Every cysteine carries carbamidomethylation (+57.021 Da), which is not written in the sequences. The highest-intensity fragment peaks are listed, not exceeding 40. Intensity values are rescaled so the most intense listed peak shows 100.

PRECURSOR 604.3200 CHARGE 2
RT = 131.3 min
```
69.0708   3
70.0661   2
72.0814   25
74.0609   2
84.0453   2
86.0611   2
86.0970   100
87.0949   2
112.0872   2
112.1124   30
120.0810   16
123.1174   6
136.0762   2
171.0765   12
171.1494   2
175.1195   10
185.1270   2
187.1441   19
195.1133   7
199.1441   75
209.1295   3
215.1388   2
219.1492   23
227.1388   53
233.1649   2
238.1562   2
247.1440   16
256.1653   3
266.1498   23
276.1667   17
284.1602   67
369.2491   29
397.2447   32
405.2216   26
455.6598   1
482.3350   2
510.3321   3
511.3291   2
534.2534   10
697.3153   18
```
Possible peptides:
1. [Acetyl]-RRRYEETR 0.90
Theoretical neutral mass: 1206.6218 Da
Marked peaks: 74.0609 imm. T | 84.0453 imm. E-H2O | 112.0872 imm. R-NH3 | 136.0762 imm. Y | 175.1195 y(1) | 276.1667 y(2) | 511.3291 b(3) | 534.2534 y(4) | 697.3153 y(5)

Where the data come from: The sample material stems from Homo sapiens. Fragmentation: HCD.